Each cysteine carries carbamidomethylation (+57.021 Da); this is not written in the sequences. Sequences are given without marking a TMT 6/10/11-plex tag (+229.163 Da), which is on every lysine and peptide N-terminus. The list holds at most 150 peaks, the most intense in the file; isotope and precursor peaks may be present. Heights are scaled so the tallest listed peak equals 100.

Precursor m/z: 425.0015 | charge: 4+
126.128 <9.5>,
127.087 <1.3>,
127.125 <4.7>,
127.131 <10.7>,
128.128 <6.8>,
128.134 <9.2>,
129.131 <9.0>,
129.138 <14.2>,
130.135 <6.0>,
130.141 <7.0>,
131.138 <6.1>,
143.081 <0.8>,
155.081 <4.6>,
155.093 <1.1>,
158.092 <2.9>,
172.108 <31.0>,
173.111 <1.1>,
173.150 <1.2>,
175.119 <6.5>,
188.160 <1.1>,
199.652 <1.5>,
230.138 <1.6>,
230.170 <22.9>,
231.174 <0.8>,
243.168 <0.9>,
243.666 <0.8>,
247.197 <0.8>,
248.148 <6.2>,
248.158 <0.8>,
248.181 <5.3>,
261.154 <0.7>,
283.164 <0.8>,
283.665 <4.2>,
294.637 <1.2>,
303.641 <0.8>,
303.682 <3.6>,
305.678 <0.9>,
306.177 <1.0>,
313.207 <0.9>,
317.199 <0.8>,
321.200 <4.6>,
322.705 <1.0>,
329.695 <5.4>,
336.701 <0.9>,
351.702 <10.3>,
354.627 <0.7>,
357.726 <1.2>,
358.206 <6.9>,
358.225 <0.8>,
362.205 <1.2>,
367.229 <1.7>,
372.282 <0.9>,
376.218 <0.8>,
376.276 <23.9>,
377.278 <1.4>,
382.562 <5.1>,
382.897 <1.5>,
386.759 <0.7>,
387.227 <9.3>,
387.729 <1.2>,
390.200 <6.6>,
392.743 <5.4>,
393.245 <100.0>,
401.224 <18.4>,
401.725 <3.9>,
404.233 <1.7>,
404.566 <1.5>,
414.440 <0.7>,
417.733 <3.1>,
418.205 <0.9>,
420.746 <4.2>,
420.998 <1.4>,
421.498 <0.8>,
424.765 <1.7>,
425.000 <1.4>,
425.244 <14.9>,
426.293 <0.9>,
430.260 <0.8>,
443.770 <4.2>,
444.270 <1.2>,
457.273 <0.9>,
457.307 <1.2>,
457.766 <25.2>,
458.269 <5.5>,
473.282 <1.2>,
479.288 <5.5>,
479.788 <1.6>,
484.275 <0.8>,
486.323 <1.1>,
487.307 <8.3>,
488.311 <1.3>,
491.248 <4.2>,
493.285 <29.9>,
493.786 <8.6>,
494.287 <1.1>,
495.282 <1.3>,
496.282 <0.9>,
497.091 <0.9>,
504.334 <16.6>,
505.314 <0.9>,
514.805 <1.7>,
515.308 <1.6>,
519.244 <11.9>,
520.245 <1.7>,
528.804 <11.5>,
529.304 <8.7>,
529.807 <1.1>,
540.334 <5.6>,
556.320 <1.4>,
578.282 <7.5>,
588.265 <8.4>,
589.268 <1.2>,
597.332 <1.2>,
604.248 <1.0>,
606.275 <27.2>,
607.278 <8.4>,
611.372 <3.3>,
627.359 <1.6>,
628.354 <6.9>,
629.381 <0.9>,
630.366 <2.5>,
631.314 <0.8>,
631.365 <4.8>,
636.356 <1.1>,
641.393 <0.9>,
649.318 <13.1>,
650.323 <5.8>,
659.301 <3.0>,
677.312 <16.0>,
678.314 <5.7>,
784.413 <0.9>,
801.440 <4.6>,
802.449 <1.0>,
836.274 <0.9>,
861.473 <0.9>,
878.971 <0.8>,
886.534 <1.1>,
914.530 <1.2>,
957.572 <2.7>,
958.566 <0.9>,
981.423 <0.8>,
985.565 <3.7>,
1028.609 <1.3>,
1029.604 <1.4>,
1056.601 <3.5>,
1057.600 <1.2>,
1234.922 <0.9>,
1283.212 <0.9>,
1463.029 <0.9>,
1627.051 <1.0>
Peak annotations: [(376.276, "y1"), (504.334, "y2"), (641.393, "y3"), (321.200, "y3 2+"), (457.307, "b2"), (336.701, "b4 2+"), (801.440, "b5"), (401.224, "b5 2+"), (914.530, "b6"), (457.766, "b6 2+"), (985.565, "b7"), (493.285, "b7 2+"), (1056.601, "b8"), (528.804, "b8 2+"), (597.332, "b9 2+"), (486.323, "y2-H2O"), (487.307, "y2-NH3"), (784.413, "b5-NH3"), (484.275, "b7-H2O 2+"), (886.534, "a6"), (957.572, "a7"), (1028.609, "a8"), (420.746, "precursor-NH3 4+"), (425.000, "precursor 4+"), (230.170, "intact tag"), (126.128, "reporter ion"), (127.125, "reporter ion"), (127.131, "reporter ion"), (128.128, "reporter ion"), (128.134, "reporter ion"), (129.131, "reporter ion"), (129.138, "reporter ion"), (130.135, "reporter ion"), (130.141, "reporter ion"), (131.138, "reporter ion"), (231.174, "intact tag M+1"), (377.278, "y1 M+1"), (401.725, "b5 2+ M+1"), (420.998, "precursor-NH3 4+ M+1"), (458.269, "b6 2+ M+1"), (488.311, "y2-NH3 M+1"), (493.786, "b7 2+ M+1"), (494.287, "b7 2+ M+2"), (529.304, "b8 2+ M+1"), (529.807, "b8 2+ M+2"), (802.449, "b5 M+1"), (958.566, "a7 M+1"), (1029.604, "a8 M+1"), (1057.600, "b8 M+1")]
Hits:
- RAQSELAAHQK | 0.99
PTMs: only the fixed ones | Calculated mass: 1695.9786 Da | Precursor mass error: -1.0 ppm | Bond coverage: 8 of 10 | Taxon: Homo sapiens | Observed mass: 1695.977 Da

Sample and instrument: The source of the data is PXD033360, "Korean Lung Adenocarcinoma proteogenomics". Derived from Homo sapiens. Conditions of this sample: material: lung tissue; clinical group: never-smoker lung adenocarcinoma without EGFR or ALK alteration; extract: tryptic peptides, high-pH reversed-phase fraction, global proteome; fraction: 13. Digest: trypsin. Mass spectrometer Q Exactive, fragmentation HCD.